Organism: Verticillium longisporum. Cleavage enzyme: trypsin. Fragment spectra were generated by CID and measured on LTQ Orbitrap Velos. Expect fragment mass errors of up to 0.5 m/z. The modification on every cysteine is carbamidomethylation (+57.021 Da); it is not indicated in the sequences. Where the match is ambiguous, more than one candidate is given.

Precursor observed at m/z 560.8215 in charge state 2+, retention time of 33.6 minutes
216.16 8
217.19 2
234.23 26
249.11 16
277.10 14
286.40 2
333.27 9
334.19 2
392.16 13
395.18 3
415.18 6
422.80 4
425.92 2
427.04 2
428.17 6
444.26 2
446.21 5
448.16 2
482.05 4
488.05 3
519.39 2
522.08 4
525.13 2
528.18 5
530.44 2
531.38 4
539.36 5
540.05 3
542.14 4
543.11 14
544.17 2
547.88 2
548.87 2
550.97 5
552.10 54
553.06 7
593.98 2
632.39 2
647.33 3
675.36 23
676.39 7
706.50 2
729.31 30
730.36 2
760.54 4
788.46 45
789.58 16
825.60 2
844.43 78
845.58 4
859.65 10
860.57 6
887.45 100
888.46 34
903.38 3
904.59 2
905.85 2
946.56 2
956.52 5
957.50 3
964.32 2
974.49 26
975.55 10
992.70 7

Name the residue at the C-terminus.
K (lysine).

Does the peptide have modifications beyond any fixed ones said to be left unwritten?
Nope.

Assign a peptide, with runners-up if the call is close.
REELFLVSK
Match confidence: 99%

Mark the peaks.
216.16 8 y2-18
217.19 2 n/a
234.23 26 y2
249.11 16 n/a
277.10 14 n/a
286.40 2 n/a
333.27 9 y3
334.19 2 n/a
392.16 13 n/a
395.18 3 n/a
415.18 6 b3
422.80 4 n/a
425.92 2 n/a
427.04 2 n/a
428.17 6 n/a
444.26 2 n/a
446.21 5 y4
448.16 2 n/a
482.05 4 n/a
488.05 3 n/a
519.39 2 n/a
522.08 4 n/a
525.13 2 n/a
528.18 5 b4
530.44 2 n/a
531.38 4 n/a
539.36 5 n/a
540.05 3 n/a
542.14 4 n/a
543.11 14 n/a
544.17 2 n/a
547.88 2 n/a
548.87 2 n/a
550.97 5 n/a
552.10 54 precursor-18^2
553.06 7 n/a
593.98 2 n/a
632.39 2 n/a
647.33 3 a5
675.36 23 b5
676.39 7 b5 isotope
706.50 2 y6
729.31 30 n/a
730.36 2 n/a
760.54 4 n/a
788.46 45 b6
789.58 16 b6 isotope
825.60 2 n/a
844.43 78 n/a
845.58 4 n/a
859.65 10 n/a
860.57 6 n/a
887.45 100 b7
888.46 34 b7 isotope
903.38 3 n/a
904.59 2 n/a
905.85 2 n/a
946.56 2 n/a
956.52 5 b8-18
957.50 3 n/a
964.32 2 n/a
974.49 26 b8
975.55 10 b8 isotope
992.70 7 n/a

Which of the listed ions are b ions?
b3, b4, b5, b6, b7 and b8.